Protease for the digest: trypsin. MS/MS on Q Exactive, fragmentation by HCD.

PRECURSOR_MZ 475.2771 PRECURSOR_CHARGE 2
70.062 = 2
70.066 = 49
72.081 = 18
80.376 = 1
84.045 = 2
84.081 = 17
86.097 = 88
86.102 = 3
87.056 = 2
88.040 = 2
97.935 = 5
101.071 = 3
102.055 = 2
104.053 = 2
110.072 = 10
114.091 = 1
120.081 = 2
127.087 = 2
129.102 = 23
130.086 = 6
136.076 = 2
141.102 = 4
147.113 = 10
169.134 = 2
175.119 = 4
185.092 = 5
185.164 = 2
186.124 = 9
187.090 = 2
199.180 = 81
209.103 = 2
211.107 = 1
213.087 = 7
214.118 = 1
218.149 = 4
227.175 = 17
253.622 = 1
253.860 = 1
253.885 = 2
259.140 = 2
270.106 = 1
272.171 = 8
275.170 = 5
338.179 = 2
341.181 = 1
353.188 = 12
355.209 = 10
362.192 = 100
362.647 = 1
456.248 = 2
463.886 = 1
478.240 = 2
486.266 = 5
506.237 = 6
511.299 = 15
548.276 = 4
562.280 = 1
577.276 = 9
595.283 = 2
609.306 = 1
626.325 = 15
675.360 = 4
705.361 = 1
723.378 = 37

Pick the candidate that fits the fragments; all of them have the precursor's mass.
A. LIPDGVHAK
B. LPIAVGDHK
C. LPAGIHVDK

A

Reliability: confident
Interpreted peaks:
mz,ion
70.066,imm. P
72.081,imm. V
84.081,imm. K-NH3
86.097,imm. L/I
88.040,imm. D
110.072,imm. H
129.102,y1-H2O
130.086,y1-NH3
147.113,y1
185.092,int. PD-CO
199.180,a2
209.103,int. HA
213.087,int. PD
218.149,y2
227.175,b2
270.106,int. PDG
338.179,y3-NH3
353.188,y7-H2O^2
355.209,y3
362.192,y7^2
506.237,int. PDGVH
511.299,y5
577.276,int. PDGVHA
626.325,y6
705.361,y7-H2O
723.378,y7